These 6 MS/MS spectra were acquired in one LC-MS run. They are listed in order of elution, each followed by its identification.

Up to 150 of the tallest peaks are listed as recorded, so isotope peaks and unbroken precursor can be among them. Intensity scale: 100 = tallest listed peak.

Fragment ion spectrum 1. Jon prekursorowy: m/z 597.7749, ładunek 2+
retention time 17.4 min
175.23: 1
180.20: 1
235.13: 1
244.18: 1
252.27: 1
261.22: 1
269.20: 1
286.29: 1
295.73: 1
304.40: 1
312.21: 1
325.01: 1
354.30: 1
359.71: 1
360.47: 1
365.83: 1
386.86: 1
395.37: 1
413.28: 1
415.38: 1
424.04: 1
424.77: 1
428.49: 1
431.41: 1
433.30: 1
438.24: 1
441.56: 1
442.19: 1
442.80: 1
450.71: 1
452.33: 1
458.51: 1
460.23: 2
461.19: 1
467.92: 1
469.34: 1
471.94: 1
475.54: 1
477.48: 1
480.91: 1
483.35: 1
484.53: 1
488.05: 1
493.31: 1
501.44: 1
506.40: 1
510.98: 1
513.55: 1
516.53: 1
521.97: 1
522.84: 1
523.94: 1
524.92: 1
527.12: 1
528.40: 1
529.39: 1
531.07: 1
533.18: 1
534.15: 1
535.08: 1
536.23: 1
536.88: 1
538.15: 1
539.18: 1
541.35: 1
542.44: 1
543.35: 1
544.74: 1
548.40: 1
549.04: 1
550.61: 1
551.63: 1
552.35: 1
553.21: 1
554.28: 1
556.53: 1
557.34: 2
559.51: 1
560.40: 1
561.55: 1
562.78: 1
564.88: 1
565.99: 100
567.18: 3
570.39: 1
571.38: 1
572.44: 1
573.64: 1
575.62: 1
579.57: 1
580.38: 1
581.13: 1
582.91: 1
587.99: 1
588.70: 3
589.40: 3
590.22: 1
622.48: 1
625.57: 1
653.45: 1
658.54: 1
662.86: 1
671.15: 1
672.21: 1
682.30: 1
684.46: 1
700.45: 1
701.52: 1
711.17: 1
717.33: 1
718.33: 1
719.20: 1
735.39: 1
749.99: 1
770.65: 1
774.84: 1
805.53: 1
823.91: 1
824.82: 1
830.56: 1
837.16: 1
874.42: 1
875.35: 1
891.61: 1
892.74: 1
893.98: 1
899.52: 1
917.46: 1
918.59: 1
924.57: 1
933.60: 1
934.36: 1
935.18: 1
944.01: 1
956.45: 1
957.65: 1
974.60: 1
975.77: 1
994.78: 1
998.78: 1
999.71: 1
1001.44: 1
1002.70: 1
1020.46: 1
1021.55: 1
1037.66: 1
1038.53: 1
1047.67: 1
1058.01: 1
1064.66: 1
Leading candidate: LM(ox)SEEERER - 90%
Mass error: +0.5 ppm
Cleavages seen: 1 of 8
From protein: Catalase (HNR31_002477, A0A7V9Z7W0)
Residues: 426-434
Neutral mass: 1193.535 Da
Order taken from the database: L1-E6, R7-R9
Fragment assignments:
- y3, 460.23
- y3 isotope, 461.19
- prec-H2O++, 588.70

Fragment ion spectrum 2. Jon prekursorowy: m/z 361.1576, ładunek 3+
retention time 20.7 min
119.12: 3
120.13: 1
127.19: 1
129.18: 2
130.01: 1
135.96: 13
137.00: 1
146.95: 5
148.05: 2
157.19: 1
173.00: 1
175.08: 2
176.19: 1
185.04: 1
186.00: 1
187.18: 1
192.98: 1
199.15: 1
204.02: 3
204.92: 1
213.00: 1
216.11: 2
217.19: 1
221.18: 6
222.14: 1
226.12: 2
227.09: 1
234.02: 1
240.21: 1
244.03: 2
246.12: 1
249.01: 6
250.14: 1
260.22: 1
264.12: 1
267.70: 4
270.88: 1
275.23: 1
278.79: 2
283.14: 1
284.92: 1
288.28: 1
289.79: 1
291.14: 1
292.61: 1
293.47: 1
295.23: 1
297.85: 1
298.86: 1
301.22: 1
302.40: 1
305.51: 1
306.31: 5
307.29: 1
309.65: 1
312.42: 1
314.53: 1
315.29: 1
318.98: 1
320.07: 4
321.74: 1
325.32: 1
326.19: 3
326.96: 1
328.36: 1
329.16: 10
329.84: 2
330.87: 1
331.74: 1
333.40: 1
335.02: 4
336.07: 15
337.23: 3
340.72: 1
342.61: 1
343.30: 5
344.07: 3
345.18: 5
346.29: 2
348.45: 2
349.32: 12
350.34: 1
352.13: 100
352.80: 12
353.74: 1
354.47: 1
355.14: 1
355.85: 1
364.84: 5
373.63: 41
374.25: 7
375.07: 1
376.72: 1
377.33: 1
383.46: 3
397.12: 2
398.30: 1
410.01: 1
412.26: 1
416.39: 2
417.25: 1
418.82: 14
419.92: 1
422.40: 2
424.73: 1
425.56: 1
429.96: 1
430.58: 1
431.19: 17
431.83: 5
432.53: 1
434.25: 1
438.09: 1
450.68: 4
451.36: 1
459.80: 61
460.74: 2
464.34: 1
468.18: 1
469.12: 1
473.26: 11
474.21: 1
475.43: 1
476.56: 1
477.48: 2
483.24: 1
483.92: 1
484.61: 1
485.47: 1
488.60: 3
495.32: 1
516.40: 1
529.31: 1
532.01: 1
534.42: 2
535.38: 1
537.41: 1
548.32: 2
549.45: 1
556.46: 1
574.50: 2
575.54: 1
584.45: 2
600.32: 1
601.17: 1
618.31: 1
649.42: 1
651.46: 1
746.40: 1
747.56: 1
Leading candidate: YGDPDHYSK - 99%
Mass error: -0.2 ppm
Cleavages seen: 6 of 8
From protein: Neutral metalloproteinase (HNR31_000623, A0A7V9Z4I5)
Residues: 445-453
Neutral mass: 1080.451 Da
Order taken from the database: P4-D5, Y7-S8
Fragment assignments:
- imm(Y), 135.96
- y1, 146.95
- b2, 221.18
- y4++, 267.70
- b3, 336.07
- b6++, 343.30
- y6++, 373.63
- y3, 397.12
- y3 isotope, 398.30
- y7++, 431.19
- y8++, 459.80

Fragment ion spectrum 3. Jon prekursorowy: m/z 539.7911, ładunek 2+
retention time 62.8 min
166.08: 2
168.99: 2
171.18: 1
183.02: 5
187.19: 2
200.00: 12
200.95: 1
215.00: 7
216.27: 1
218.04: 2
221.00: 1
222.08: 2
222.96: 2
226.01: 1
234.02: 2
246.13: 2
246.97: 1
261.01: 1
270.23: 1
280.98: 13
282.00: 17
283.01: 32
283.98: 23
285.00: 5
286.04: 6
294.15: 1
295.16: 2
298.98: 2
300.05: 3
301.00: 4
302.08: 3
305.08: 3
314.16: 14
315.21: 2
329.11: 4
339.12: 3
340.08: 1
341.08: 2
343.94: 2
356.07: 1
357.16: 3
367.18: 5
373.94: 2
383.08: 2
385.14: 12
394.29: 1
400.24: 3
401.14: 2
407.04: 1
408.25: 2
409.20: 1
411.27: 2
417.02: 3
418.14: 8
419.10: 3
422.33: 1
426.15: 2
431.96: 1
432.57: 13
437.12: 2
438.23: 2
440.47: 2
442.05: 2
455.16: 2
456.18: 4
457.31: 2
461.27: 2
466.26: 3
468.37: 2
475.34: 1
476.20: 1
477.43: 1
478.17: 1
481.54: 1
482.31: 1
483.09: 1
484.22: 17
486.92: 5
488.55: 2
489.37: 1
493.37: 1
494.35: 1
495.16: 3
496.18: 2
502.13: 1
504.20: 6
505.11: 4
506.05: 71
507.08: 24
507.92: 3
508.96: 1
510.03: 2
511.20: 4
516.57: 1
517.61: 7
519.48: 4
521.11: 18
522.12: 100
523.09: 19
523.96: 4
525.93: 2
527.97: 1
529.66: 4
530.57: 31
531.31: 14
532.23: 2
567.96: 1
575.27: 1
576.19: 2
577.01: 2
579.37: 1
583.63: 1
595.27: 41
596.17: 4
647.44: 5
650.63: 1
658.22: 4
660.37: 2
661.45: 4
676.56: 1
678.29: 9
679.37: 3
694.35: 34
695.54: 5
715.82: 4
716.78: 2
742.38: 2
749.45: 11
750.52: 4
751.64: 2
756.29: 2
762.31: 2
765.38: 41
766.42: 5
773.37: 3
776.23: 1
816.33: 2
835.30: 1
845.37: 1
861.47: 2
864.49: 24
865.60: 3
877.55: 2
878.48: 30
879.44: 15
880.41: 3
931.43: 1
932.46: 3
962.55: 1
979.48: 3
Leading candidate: VDVAVYDVAK - 99%
Mass error: -2.8 ppm
Cleavages seen: 8 of 9
From protein: Basic membrane protein A (HNR31_003371, A0A7V9Z9M9)
Residues: 284-293
Neutral mass: 1077.568 Da
Order taken from the database: D7-V8
Fragment assignments:
- b2, 215.00
- b3, 314.16
- a4, 357.16
- b4-H2O, 367.18
- b4, 385.14
- b5-H2O, 466.26
- b5, 484.22
- prec-H2O++, 530.57
- y5, 595.27
- y5 isotope, 596.17
- b6, 647.44
- y6, 694.35
- y6 isotope, 695.54
- y7, 765.38
- y7 isotope, 766.42
- b8, 861.47
- y8, 864.49
- y8 isotope, 865.60
- b9, 932.46
- y9, 979.48

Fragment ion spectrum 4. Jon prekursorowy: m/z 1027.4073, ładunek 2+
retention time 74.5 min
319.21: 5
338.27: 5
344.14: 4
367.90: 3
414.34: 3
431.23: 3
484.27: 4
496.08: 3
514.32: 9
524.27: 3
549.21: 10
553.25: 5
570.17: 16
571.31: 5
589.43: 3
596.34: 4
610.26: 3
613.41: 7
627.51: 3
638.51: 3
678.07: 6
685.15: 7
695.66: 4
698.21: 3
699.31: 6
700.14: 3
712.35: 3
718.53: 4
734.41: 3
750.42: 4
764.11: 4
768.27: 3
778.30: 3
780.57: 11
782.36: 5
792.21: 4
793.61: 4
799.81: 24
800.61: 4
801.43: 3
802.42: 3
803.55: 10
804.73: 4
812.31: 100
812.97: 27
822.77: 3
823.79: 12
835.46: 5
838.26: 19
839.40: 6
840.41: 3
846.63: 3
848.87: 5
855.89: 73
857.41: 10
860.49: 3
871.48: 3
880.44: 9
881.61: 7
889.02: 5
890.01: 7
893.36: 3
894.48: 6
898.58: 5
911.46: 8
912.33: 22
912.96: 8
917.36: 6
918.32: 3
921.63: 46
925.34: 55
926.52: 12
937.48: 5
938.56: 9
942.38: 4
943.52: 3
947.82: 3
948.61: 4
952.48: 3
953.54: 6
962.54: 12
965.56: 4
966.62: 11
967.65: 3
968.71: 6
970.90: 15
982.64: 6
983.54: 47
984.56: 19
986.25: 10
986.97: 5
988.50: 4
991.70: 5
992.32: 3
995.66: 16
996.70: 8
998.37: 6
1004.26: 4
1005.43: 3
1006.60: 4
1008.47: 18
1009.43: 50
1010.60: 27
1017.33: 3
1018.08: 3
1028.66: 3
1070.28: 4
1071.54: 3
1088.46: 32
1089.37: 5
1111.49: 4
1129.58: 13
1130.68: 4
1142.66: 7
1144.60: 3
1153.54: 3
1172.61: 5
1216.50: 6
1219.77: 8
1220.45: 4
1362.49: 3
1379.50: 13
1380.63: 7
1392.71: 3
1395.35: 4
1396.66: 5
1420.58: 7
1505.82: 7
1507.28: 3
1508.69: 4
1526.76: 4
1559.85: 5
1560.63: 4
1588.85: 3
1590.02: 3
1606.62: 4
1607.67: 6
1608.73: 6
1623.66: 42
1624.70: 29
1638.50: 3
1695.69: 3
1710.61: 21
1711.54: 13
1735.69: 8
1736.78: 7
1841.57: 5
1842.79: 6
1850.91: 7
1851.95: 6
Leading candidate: IVMSPM(ox)C(cam)MYSC(cam)ETEDGK - 99%
Mass error: +1.4 ppm
Cleavages seen: 12 of 16
From protein: NADPH dehydrogenase (namA, A0A7V9Z3K7)
Residues: 20-36
Neutral mass: 2052.800 Da
Order taken from the database: P5-M6, C11-E12, D15-K17
Fragment assignments:
- y3, 319.21
- b3, 344.14
- y5, 549.21
- y13-H2O++, 803.55
- y13++, 812.31
- b7, 835.46
- y7, 838.26
- y7 isotope, 839.40
- y14++, 855.89
- y15-H2O++, 912.33
- y15++, 921.63
- y8, 925.34
- y8 isotope, 926.52
- y16++, 970.90
- y9, 1088.46
- y9 isotope, 1089.37
- b9-H2O, 1111.49
- b9, 1129.58
- b9 isotope, 1130.68
- b10, 1216.50
- y11-NH3, 1362.49
- y11, 1379.50
- y11 isotope, 1380.63
- b13, 1606.62
- y13, 1623.66
- y13 isotope, 1624.70
- y14, 1710.61
- y14 isotope, 1711.54
- b14, 1735.69
- b14 isotope, 1736.78
- y15, 1841.57

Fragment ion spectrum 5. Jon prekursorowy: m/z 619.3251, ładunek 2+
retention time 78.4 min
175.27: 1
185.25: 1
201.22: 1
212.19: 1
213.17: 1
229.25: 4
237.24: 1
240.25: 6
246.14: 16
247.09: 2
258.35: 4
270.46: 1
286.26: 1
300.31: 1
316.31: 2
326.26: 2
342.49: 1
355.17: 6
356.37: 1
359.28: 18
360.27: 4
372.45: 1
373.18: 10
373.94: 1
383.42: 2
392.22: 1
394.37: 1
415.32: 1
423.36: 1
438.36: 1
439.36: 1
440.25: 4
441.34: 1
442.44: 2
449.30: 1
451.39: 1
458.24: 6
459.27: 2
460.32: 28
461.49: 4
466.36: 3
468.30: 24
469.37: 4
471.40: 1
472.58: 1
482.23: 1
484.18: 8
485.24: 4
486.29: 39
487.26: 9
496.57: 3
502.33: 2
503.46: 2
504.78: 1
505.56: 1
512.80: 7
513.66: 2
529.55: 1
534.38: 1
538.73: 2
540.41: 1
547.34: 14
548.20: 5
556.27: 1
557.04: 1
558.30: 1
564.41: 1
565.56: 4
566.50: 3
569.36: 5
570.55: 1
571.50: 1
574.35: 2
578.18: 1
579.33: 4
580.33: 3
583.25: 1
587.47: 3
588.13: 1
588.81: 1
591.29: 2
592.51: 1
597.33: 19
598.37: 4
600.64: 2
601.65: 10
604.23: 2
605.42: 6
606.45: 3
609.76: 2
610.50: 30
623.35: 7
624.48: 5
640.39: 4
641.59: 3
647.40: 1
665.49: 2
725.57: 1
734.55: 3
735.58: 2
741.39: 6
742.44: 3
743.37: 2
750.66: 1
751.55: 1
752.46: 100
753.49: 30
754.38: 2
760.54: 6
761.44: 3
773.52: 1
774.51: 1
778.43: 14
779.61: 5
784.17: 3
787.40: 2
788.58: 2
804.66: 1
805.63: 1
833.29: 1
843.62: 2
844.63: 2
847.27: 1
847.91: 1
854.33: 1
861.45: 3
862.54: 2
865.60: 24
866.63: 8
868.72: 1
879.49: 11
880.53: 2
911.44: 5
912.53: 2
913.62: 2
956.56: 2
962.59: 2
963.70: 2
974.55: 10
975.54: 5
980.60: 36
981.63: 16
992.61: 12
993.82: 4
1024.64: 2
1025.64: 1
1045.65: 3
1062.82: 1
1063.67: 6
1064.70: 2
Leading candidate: GSIDIEYTLAR - 99%
Mass error: +0.5 ppm
Cleavages seen: 9 of 10
From protein: Isocitrate lyase (HNR31_001611, A0A7W0BYS1)
Residues: 37-47
Neutral mass: 1236.636 Da
Order taken from the database: G1-S2
Fragment assignments:
- y2-NH3, 229.25
- b3-H2O, 240.25
- y2, 246.14
- b3, 258.35
- b4-H2O, 355.17
- b4-H2O isotope, 356.37
- y3, 359.28
- y3 isotope, 360.27
- b4, 373.18
- y4, 460.32
- y4 isotope, 461.49
- b5-H2O, 468.30
- b5-H2O isotope, 469.37
- b5, 486.29
- b5 isotope, 487.26
- y9++, 547.34
- b6-H2O, 597.33
- b6-H2O isotope, 598.37
- y5-H2O, 605.42
- prec-H2O++, 610.50
- y5, 623.35
- y6, 752.46
- y6 isotope, 753.49
- b7, 778.43
- b7 isotope, 779.61
- b8-H2O, 861.45
- b8-H2O isotope, 862.54
- y7, 865.60
- y7 isotope, 866.63
- b8, 879.49
- b8 isotope, 880.53
- b9-H2O, 974.55
- b9-H2O isotope, 975.54
- y8, 980.60
- y8 isotope, 981.63
- b9, 992.61
- b10-H2O, 1045.65
- b10, 1063.67
- b10 isotope, 1064.70

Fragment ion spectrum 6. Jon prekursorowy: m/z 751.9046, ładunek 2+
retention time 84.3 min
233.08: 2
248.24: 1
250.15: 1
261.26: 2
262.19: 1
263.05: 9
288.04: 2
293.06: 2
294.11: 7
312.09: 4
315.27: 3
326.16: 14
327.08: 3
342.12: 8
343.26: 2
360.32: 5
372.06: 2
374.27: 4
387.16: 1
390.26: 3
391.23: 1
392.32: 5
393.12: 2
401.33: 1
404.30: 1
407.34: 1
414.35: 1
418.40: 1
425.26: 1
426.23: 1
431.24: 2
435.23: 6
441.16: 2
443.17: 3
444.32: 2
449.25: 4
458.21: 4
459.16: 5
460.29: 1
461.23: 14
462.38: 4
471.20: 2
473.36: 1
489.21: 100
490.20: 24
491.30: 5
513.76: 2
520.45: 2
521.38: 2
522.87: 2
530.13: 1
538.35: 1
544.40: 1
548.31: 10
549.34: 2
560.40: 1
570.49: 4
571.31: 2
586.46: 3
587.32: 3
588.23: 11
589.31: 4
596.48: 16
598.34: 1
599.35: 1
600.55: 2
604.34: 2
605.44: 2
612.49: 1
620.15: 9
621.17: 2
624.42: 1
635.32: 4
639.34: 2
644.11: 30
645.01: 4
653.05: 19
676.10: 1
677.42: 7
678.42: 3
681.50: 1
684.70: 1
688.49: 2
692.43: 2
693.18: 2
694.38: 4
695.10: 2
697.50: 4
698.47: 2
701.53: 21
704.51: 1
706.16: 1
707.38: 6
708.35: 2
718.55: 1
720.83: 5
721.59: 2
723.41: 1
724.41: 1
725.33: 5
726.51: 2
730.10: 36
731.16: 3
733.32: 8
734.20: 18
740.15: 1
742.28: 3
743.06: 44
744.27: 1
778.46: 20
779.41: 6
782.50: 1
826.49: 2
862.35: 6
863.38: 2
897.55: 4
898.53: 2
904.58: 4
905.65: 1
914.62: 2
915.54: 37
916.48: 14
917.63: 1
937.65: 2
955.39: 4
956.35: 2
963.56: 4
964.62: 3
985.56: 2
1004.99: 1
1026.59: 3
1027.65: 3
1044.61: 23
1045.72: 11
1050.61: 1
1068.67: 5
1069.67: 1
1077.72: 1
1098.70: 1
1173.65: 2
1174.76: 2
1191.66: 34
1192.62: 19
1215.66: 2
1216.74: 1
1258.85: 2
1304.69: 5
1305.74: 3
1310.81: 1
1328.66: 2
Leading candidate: TPIFEHTELFLR - 99%
Mass error: +1.2 ppm
Cleavages seen: 10 of 11
From protein: Histidine--tRNA ligase (hisS, A0A7V9Z440)
Residues: 41-52
Neutral mass: 1501.795 Da
Order taken from the database: L11-R12
Fragment assignments:
- b3-H2O, 294.11
- y3, 435.23
- y8++, 522.87
- y4, 548.31
- y4 isotope, 549.34
- b5, 588.23
- b5 isotope, 589.31
- y9++, 596.48
- y10-H2O++, 644.11
- y10++, 653.05
- y5, 677.42
- y5 isotope, 678.42
- y11++, 701.53
- b6-H2O, 707.38
- b6-H2O isotope, 708.35
- b6, 725.33
- b6 isotope, 726.51
- prec-H2O++, 743.06
- y6, 778.46
- y6 isotope, 779.41
- b7, 826.49
- y7-H2O, 897.55
- y7, 915.54
- y7 isotope, 916.48
- b8, 955.39
- b8 isotope, 956.35
- y8-H2O, 1026.59
- y8, 1044.61
- y8 isotope, 1045.72
- b9, 1068.67
- b9 isotope, 1069.67
- y9-H2O, 1173.65
- y9-H2O isotope, 1174.76
- y9, 1191.66
- y9 isotope, 1192.62
- b10, 1215.66
- b10 isotope, 1216.74
- y10, 1304.69
- y10 isotope, 1305.74

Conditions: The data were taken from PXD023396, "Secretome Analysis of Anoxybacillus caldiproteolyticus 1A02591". The specimen is from Thermaerobacillus caldiproteolyticus. Secreted proteases of a thermophilic deep-sea hydrothermal vent bacterium were surveyed to understand its role in organic nitrogen degradation. The strain was grown in casein medium and the culture supernatant proteome was analysed in a single run. Conditions of this sample: strain: 1A02591; material: culture supernatant (secretome); medium: casein medium (0.3% casein, 0.2% yeast extract, artificial seawater, pH 7.5); time: 12 h growth at 55°C; extract: TCA/acetone precipitated proteins, trypsin digest; genome: JAEILW000000000. The proteins had been digested by trypsin. The measurements used LTQ Orbitrap Elite as the mass spectrometer and CID for fragmentation. Fragment m/z values are accurate only to about 0.5.